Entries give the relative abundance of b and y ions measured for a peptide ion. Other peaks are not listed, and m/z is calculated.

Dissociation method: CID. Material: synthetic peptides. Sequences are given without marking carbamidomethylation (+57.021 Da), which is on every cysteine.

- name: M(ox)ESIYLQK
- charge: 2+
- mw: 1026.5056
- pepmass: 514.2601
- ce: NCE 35
m/z, INTENSITY, ion
147.113, 2, y1
275.171, 14, y2
276.163, 1, y4++
277.085, 33, b2
332.705, 1, y5++
364.117, 11, b3
376.221, 1, y6++
388.255, 21, y3
477.201, 5, b4
551.319, 49, y4
640.265, 6, b5
664.403, 27, y5
751.435, 100, y6
753.349, 7, b6
880.477, 7, y7
881.407, 12, b7

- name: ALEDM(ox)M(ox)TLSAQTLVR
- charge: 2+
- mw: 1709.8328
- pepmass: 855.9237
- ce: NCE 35
m/z, INTENSITY, ion
274.187, 7, y2
314.171, 1, b3
387.271, 11, y3
429.198, 3, b4
444.269, 1, y8++
488.319, 29, y4
494.793, 1, y9++
568.311, 1, y10++
576.233, 4, b5
616.378, 36, y5
641.828, 11, y11++
687.415, 42, y6
699.342, 16, y12++
723.269, 9, b6
763.863, 12, y13++
774.447, 100, y7
820.405, 6, y14++
824.316, 43, b7
887.531, 24, y8
937.401, 27, b8
988.579, 23, y9
1024.433, 9, b9
1095.470, 8, b10
1135.614, 13, y10
1223.528, 13, b11
1282.649, 6, y11
1324.576, 5, b12
1397.676, 6, y12
1437.660, 6, b13
1526.719, 1, y13
1536.728, 12, b14

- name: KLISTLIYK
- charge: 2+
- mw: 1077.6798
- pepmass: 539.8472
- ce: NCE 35
m/z, INTENSITY, ion
242.186, 9, b2
272.179, 1, b5++
310.176, 15, y2
319.200, 1, y5++
328.721, 1, b6++
355.270, 9, b3
385.263, 1, b7++
419.258, 1, y7++
423.260, 5, y3
442.302, 2, b4
466.794, 1, b8++
475.800, 1, y8++
536.344, 1, y4
543.350, 1, b5
637.392, 7, y5
656.434, 4, b6
724.424, 42, y6
769.518, 20, b7
837.508, 100, y7
932.582, 14, b8
950.592, 85, y8

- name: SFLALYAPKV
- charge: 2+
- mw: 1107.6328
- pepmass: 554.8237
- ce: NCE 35
m/z, INTENSITY, ion
235.108, 36, b2
246.181, 8, y2
289.171, 1, y5++
343.234, 81, y3
345.713, 1, y6++
348.192, 34, b3
381.231, 1, y7++
414.271, 77, y4
419.229, 36, b4
437.773, 24, y8++
496.284, 17, b9++
511.308, 4, y9++
532.313, 83, b5
577.334, 100, y5
690.419, 55, y6
695.376, 69, b6
761.456, 75, y7
766.413, 77, b7
863.466, 6, b8
874.540, 79, y8
991.561, 15, b9
1021.608, 1, y9

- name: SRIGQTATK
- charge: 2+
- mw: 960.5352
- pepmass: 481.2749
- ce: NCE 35
m/z, INTENSITY, ion
147.113, 14, y1
207.627, 1, b4++
244.140, 14, b2
248.160, 39, y2
271.656, 1, b5++
303.166, 1, y6++
319.198, 12, y3
322.180, 3, b6++
357.224, 7, b3
357.698, 7, b7++
359.708, 1, y7++
408.222, 19, b8++
414.246, 5, b4
420.245, 15, y4
437.759, 4, y8++
542.305, 29, b5
548.304, 2, y5
605.325, 17, y6
643.352, 27, b6
714.389, 100, b7
718.409, 30, y7
815.437, 75, b8
874.510, 1, y8

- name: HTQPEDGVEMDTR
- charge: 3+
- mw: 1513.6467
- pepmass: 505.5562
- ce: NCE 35
m/z, INTENSITY, ion
175.119, 3, y1
184.090, 1, b3++
196.100, 1, y3++
232.616, 2, b4++
239.114, 2, b2
261.621, 5, y4++
276.167, 3, y2
297.138, 9, b5++
326.142, 15, y5++
367.172, 19, b3
375.676, 6, y6++
383.162, 15, b7++
391.194, 24, y3
404.187, 2, y7++
432.696, 100, b8++
461.700, 9, y8++
464.225, 1, b4
497.217, 66, b9++
522.234, 44, y4
526.222, 2, y9++
562.737, 23, b10++
574.748, 3, y10++
593.268, 11, b5
620.251, 1, b11++
651.277, 90, y5
670.775, 1, b12++
689.301, 1, y12++
708.295, 9, b6
750.345, 3, y6
765.316, 54, b7
807.367, 5, y7
864.385, 37, b8
922.393, 6, y8
993.427, 14, b9

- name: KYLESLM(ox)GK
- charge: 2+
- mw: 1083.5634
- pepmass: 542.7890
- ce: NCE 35
m/z, INTENSITY, ion
204.134, 3, y2
232.631, 1, y4++
267.650, 1, b4++
276.147, 1, y5++
292.166, 10, b2
351.170, 4, y3
397.210, 1, y7++
405.250, 6, b3
441.225, 1, b7++
464.254, 4, y4
469.736, 2, b8++
478.742, 3, y8++
534.292, 85, b4
551.286, 13, y5
621.324, 1, b5
680.328, 25, y6
734.408, 3, b6
793.412, 70, y7
881.444, 5, b7
938.465, 5, b8
956.476, 100, y8

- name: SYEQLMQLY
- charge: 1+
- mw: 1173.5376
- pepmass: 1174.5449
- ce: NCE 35
m/z, INTENSITY, ion
380.145, 1, b3
423.224, 1, y3
508.204, 2, b4
554.264, 2, y4
621.288, 11, b5
667.348, 2, y5
752.328, 19, b6
795.407, 3, y6
880.387, 27, b7
924.450, 2, y7
993.471, 100, b8
1087.513, 1, y8

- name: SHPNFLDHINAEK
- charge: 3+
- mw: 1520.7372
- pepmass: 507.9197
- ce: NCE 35
m/z, INTENSITY, ion
147.113, 1, y1
225.098, 14, b2
276.155, 1, y2
287.663, 1, y5++
322.151, 1, b3
347.193, 1, y3
348.677, 1, b6++
356.193, 3, y6++
406.190, 1, b7++
413.706, 1, y7++
436.194, 1, b4
461.235, 2, y4
470.248, 1, y8++
474.720, 2, b8++
531.262, 1, b9++
543.783, 1, y9++
574.320, 2, y5
583.262, 1, b5
588.283, 1, b10++
600.804, 1, y10++
623.802, 1, b11++
649.330, 100, y11++
688.323, 5, b12++
696.346, 1, b6
711.378, 2, y6
811.373, 1, b7
826.405, 2, y7
939.489, 1, y8
948.432, 1, b8
1061.516, 1, b9
1086.558, 1, y9
1200.601, 1, y10
1246.596, 1, b11

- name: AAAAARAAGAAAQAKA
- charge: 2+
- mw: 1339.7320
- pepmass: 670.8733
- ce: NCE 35
m/z, INTENSITY, ion
214.119, 1, b3
285.156, 1, b4
289.187, 4, y3
356.193, 2, b5
356.198, 2, b9++
391.717, 3, b10++
427.236, 3, b11++
462.754, 1, b12++
488.283, 1, y5
493.281, 1, y11++
512.294, 3, b6
526.783, 15, b13++
559.320, 3, y6
562.302, 1, b14++
564.318, 3, y13++
583.331, 4, b7
599.836, 3, y14++
626.349, 100, b15++
630.357, 3, y7
635.355, 7, y15++
654.368, 13, b8
687.378, 3, y8
711.390, 5, b9
758.416, 2, y9
782.427, 13, b10
829.453, 1, y10
853.464, 17, b11
924.501, 1, b12
985.554, 1, y11
1052.560, 39, b13
1056.591, 1, y12
1123.597, 1, b14
1127.628, 1, y13

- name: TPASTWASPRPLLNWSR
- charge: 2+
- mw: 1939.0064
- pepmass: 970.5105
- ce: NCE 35
m/z, INTENSITY, ion
270.145, 1, b3
357.177, 3, b4
448.230, 8, y3
458.225, 1, b5
521.301, 2, y8++
528.267, 4, b10++
562.273, 17, y4
569.828, 17, y9++
613.344, 14, y10++
633.336, 16, b12++
644.304, 3, b6
648.862, 5, y11++
675.357, 9, y5
715.341, 5, b7
741.902, 26, y12++
792.426, 13, y13++
802.373, 10, b8
835.942, 34, y14++
839.939, 10, b15++
871.460, 58, y15++
883.455, 8, b16++
885.494, 100, y7
899.426, 10, b9
919.987, 39, y16++
1041.595, 5, y8
1055.527, 42, b10
1138.648, 19, y9
1152.580, 3, b11
1225.680, 4, y10
1265.664, 9, b12
1296.717, 9, y11
1378.748, 7, b13
1482.796, 8, y12
1492.791, 13, b14
1583.844, 1, y13
1670.876, 3, y14
1678.870, 8, b15
1741.913, 1, y15
1765.902, 31, b16

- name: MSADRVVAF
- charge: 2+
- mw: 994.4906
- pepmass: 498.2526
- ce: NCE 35
m/z, INTENSITY, ion
166.086, 45, y1
219.080, 9, b2
237.123, 53, y2
281.126, 1, b5++
290.117, 1, b3
296.184, 1, y5++
330.660, 2, b6++
336.192, 7, y3
353.698, 1, y6++
380.195, 18, b7++
389.216, 5, y7++
405.144, 3, b4
415.713, 71, b8++
435.260, 5, y4
561.245, 5, b5
591.361, 4, y5
660.313, 18, b6
706.388, 6, y6
759.382, 100, b7
777.425, 24, y7
830.419, 67, b8
864.457, 17, y8

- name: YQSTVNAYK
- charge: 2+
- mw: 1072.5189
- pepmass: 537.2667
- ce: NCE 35
m/z, INTENSITY, ion
248.132, 1, y4++
292.129, 34, b2
310.176, 2, y2
379.161, 3, b3
381.213, 1, y3
391.706, 1, y7++
455.735, 4, y8++
480.209, 2, b4
495.256, 4, y4
579.277, 1, b5
594.325, 4, y5
693.320, 1, b6
695.372, 9, y6
764.357, 5, b7
782.404, 100, y7
910.463, 2, y8
927.421, 2, b8

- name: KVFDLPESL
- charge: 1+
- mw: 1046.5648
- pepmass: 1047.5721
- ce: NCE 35
m/z, INTENSITY, ion
348.177, 1, y3
375.239, 6, b3
445.229, 20, y4
490.266, 11, b4
558.313, 25, y5
603.350, 82, b5
673.340, 1, y6
700.403, 5, b6
820.409, 5, y7
829.445, 21, b7
916.477, 100, b8
919.477, 3, y8